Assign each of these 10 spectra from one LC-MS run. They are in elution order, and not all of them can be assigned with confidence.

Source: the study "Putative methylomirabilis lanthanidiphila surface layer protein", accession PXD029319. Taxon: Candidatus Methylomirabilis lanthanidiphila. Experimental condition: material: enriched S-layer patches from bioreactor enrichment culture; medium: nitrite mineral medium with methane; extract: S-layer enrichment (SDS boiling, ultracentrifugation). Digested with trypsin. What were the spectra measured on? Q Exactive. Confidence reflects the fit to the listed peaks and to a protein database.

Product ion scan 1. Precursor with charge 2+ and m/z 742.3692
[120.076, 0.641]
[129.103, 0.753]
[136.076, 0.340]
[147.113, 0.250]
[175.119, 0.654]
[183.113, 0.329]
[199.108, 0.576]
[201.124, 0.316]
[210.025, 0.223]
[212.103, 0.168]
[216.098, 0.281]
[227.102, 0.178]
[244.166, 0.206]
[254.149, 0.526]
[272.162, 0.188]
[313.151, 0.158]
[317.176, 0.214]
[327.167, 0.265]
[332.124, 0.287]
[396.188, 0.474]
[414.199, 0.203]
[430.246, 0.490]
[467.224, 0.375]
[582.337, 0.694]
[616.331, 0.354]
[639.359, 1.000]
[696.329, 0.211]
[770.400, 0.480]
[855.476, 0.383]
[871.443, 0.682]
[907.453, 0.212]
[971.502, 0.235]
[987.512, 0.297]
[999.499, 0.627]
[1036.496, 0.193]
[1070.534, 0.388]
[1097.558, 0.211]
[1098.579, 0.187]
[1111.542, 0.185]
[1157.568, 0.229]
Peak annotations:
175.119  y1
582.337  y5
639.359  y6
770.400  y7
871.443  y8
999.499  y9
1070.534  y10
1157.568  y11
199.108  b2
327.167  b3
414.199  b4
396.188  b4-H2O
467.224  b5-H2O
696.329  b7-H2O
212.103  PN internal
216.098  QS internal
Interpretation: [Formyl]-VAQSAQTMGPPNVR (85%)
Theoretical neutral mass: 1482.7249 Da | Error: -0.7 ppm | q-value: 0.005 | Order not fixed by the main ion series: V1-A2, P10-V13

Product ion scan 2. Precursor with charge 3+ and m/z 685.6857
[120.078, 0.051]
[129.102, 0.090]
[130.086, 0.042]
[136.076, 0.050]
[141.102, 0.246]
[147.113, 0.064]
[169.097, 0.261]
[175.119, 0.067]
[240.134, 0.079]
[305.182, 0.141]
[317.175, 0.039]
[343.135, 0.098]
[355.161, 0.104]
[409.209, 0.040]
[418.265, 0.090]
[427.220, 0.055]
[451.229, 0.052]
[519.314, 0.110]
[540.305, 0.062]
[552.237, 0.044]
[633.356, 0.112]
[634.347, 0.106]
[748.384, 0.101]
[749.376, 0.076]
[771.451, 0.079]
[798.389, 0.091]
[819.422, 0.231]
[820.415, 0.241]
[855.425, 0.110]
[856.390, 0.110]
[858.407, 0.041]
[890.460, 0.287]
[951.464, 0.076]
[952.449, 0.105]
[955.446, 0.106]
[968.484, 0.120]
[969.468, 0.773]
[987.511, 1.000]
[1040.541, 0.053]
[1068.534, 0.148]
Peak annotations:
147.113  y1
305.182  y3
418.265  y4
519.314  y5
633.356  y6
748.384  y7
819.422  y8
890.460  y9
987.511  y10
427.220  b4
540.305  b5
855.425  b10
969.468  b11
1068.534  b12
129.102  y1-H2O
130.086  y1-NH3
749.376  y17-H2O^2+
409.209  b4-H2O
951.464  b11-H2O
952.449  b11-NH3
1040.541  a12
141.102  PA-CO internal
169.097  PA internal
240.134  PAA internal
355.161  PAAD internal
Interpretation: LPN[Deamidated]TLSGGGGNVPAADNTLGTK (95%)
Theoretical neutral mass: 2054.0280 Da | Error: +3.5 ppm | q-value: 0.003 | Order not fixed by the main ion series: L1-T4, S6-G10, G20-T21

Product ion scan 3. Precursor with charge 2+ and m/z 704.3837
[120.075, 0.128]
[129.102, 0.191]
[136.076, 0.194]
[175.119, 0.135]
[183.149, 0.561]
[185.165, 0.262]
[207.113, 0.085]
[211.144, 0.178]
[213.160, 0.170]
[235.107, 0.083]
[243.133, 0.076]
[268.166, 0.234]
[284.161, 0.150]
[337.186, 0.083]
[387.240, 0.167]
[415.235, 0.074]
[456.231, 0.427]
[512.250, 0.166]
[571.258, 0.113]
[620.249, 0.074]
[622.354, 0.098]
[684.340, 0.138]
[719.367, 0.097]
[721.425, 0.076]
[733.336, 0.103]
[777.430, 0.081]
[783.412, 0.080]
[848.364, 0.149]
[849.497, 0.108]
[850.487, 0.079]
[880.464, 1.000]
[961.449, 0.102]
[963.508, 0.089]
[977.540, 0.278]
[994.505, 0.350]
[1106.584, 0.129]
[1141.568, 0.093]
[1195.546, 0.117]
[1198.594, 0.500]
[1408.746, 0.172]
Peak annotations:
622.354  y6
721.425  y7
977.540  y11
1106.584  y12
129.102  y1-H2O
284.161  b3-H2O
Interpretation: STLEGAGAVSGFLAK (90%)
Theoretical neutral mass: 1406.7405 Da | Error: +8.7 ppm | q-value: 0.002 | Peptide ends: one end was not made by the enzyme | Order not fixed by the main ion series: S1-L3, G5-A8, S10-K15

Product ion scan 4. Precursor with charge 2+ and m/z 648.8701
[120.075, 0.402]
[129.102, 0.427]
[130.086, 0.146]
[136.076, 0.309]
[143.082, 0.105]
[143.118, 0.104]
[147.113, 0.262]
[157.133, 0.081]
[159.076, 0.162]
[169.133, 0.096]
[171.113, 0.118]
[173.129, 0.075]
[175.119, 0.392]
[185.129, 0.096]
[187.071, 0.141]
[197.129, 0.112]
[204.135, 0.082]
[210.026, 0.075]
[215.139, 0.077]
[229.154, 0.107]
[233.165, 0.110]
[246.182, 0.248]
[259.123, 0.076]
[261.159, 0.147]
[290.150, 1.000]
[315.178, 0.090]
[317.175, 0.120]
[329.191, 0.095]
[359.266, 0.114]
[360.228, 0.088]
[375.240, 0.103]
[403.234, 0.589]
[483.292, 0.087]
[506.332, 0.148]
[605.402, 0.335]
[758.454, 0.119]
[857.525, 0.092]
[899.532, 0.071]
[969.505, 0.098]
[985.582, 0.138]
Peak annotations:
147.113  y1
204.135  y2
758.454  y7
857.525  y8
985.582  y9
129.102  y1-H2O
130.086  y1-NH3
Interpretation: DVPQVGDILRGK (90%)
Theoretical neutral mass: 1295.7197 Da | Error: +4.5 ppm | Order not fixed by the main ion series: D1-P3, G6-R10

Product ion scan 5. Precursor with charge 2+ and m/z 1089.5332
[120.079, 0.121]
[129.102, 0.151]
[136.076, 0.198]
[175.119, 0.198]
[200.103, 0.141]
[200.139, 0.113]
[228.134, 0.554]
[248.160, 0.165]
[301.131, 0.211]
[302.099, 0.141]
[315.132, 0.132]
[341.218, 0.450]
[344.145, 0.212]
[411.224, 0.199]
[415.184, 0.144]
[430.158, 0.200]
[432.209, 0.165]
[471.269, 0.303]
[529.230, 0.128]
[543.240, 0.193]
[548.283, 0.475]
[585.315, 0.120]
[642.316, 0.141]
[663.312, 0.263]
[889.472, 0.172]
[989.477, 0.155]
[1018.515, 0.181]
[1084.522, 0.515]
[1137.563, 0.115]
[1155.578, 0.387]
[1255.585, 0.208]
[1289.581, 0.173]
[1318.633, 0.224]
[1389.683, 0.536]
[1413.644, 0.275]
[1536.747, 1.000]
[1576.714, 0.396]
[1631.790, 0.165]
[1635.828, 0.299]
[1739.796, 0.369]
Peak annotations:
248.160  y2
411.224  y3
548.283  y4
663.312  y5
889.472  y7
1018.515  y8
1155.578  y9
1318.633  y10
1389.683  y11
1536.747  y12
1635.828  y13
344.145  b3
415.184  b4
543.240  b5
642.316  b6
1289.581  b11
129.102  y1-H2O
1137.563  y9-H2O
200.103  AQ internal
200.139  QV-CO internal
228.134  QV internal
301.131  YH internal
302.099  N[Deamidated]DA internal
315.132  DAQ internal
430.158  N[Deamidated]DAQ internal
120.079  immonium F
136.076  immonium Y
Interpretation: LN[Deamidated]DAQVFAYHELIDHYTK (45%)

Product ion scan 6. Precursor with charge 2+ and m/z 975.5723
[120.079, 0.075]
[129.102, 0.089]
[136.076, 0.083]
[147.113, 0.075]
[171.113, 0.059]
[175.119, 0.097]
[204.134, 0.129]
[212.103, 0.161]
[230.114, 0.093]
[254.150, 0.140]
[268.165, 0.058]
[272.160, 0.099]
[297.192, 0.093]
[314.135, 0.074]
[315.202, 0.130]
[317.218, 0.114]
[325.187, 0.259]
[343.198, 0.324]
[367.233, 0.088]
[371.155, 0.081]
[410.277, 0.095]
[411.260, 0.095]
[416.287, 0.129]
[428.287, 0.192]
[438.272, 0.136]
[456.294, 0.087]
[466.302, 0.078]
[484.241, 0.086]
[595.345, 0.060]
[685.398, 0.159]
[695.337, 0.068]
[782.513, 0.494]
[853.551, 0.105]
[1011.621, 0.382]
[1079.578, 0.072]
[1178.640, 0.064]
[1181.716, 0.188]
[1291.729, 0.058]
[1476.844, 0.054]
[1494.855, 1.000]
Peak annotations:
147.113  y1
204.134  y2
317.218  y3
416.287  y4
782.513  y8
853.551  y9
1011.621  y11
1181.716  y13
1494.855  y16
171.113  b2
272.160  b3
343.198  b4
129.102  y1-H2O
1476.844  y16-H2O
254.150  b3-H2O
325.187  b4-H2O
438.272  b5-H2O
1079.578  b12-H2O
315.202  a4
212.103  GTA-H2O internal
230.114  GTA internal
268.165  PGL internal
314.135  PTD internal
367.233  PGLV internal
371.155  PTDG internal
466.302  PGLVV internal
484.241  PTDGI internal
Interpretation: LGTALPTDGIGTAPGLVVIGK (99%)
Theoretical neutral mass: 1949.1197 Da | Error: +5.3 ppm | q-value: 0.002 | Peptide ends: one end was not made by the enzyme | Order not fixed by the main ion series: L1-G2, P6-D8, G9-I10, G11-T12, P14-V17

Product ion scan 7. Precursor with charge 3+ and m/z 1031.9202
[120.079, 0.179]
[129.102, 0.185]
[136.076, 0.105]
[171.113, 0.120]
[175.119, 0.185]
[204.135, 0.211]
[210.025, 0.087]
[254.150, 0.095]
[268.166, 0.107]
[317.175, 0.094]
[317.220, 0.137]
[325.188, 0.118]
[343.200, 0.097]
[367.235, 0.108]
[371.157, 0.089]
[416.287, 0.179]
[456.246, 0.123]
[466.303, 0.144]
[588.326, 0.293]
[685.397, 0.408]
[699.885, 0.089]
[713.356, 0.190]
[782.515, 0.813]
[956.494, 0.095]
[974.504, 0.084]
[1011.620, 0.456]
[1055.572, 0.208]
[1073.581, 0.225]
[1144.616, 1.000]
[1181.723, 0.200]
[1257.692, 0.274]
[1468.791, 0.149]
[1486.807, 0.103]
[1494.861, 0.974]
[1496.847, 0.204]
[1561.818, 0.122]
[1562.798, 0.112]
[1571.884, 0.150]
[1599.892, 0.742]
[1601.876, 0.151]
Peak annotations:
204.135  y2
317.220  y3
416.287  y4
782.515  y8
1011.620  y11
1181.723  y13
1494.861  y16
588.326  b6
974.504  b10
1073.581  b11
1144.616  b12
1257.692  b13
1486.807  b16
1599.892  b17
129.102  y1-H2O
956.494  b10-H2O
1055.572  b11-H2O
699.885  b15-NH3^2+
1468.791  b16-H2O
1571.884  a17
171.113  VA internal
268.166  VAP internal
325.188  GVAP internal
343.200  ALGT internal
367.235  PGLV internal
371.157  PTDG internal
466.303  PGLVV internal
120.079  immonium F
Interpretation: RFGGVAPTTSVALGTALPTDGIGTAPGLVVIGK (90%)
Theoretical neutral mass: 3092.7234 Da | Error: +5.0 ppm | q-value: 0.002 | Peptide ends: one end was not made by the enzyme | Order not fixed by the main ion series: R1-A6, P7-S10, G14-A16, P18-D20, G21-I22, G23-A25, P26-V29, G32-K33

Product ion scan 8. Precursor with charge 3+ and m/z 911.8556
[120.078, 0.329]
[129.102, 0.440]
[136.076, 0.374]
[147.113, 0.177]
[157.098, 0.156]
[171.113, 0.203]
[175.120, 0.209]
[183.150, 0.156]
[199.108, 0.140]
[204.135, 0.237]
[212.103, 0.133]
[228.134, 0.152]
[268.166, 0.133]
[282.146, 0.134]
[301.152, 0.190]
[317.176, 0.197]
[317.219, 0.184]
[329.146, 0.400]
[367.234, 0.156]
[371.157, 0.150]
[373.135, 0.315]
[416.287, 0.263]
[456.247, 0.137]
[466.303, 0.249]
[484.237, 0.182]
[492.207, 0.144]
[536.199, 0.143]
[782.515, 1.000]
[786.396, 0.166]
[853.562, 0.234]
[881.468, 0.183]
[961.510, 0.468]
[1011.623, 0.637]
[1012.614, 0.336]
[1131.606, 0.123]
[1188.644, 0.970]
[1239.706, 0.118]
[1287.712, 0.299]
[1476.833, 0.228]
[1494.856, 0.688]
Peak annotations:
147.113  y1
204.135  y2
317.219  y3
416.287  y4
782.515  y8
1011.623  y11
1494.856  y16
157.098  b2
228.134  b3
1239.706  b14
1476.833  y16-H2O
129.102  a2
171.113  VA internal
199.108  PT internal
268.166  VAP internal
367.234  PGLV internal
371.157  PTDG internal
466.303  PGLVV internal
Interpretation: GVAPTTSVALGTALPTDGIGTAPGLVVIGK (90%)
Theoretical neutral mass: 2732.5324 Da | Error: +4.6 ppm | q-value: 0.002 | Peptide ends: one end was not made by the enzyme | Order not fixed by the main ion series: G1-V2, P4-L14, P15-I19, G20-A22, P23-V26

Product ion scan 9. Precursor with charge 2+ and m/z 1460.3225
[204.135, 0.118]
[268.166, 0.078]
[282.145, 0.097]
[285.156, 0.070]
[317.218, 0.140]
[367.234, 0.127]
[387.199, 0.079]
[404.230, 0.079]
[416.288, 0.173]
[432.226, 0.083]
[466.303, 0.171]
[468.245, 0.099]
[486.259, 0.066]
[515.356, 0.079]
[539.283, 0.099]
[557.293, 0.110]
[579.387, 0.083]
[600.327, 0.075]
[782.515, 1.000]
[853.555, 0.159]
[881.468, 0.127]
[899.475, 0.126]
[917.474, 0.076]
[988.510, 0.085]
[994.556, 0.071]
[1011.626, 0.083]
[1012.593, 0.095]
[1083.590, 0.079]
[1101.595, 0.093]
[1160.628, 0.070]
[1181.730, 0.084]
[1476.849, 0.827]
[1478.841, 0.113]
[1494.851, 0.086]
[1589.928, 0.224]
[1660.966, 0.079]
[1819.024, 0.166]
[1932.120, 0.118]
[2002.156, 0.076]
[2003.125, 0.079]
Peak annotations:
204.135  y2
317.218  y3
416.288  y4
515.356  y5
782.515  y8
853.555  y9
1011.626  y11
1181.730  y13
1476.849  y16
1589.928  y17
1660.966  y18
1819.024  y20
1932.120  y21
432.226  b5
917.474  b10
988.510  b11
1101.595  b12
1083.590  b12-H2O
404.230  a5
268.166  VAP internal
285.156  GGVA internal
367.234  PGLV internal
466.303  PGLVV internal
486.259  PTTSV internal
557.293  PTTSVA internal
579.387  PGLVVI internal
Interpretation: FGGVAPTTSVALGTALPTD[Dehydrated]GIGTAPGLVVIGK (20%) / FGGVAPTTSVALGTALPT[Dehydrated]DGIGTAPGLVVIGK (20%)
The fragments leave the site open.

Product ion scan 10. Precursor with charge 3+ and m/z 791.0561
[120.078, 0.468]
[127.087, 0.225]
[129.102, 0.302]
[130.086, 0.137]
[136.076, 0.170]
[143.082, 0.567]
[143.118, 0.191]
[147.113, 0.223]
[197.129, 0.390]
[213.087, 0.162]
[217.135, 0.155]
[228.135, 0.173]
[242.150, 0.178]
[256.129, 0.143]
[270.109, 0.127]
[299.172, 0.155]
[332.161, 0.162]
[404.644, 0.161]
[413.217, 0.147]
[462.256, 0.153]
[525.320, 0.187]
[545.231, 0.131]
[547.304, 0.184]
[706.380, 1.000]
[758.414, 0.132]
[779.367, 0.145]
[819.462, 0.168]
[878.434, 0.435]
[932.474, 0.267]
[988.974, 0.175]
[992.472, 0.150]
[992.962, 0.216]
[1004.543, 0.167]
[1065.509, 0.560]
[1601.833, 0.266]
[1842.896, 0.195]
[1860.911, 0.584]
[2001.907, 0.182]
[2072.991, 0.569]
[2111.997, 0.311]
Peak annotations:
147.113  y1
462.256  y4
706.380  y6
819.462  y7
1004.543  y9
1860.911  y17
2072.991  y19
1065.509  y20^2+
143.082  b2
242.150  b3
299.172  b4
129.102  y1-H2O
130.086  y1-NH3
878.434  y16-H2O^2+
1842.896  y17-H2O
2111.997  y20-H2O
213.087  PD internal
228.135  AVG internal
270.109  GPD internal
332.161  PFS internal
Interpretation: AAVGPDSGDVISIFNALPFSVEK, carrying a calcium ion in place of two protons (+37.947 Da) at an undetermined site (40%)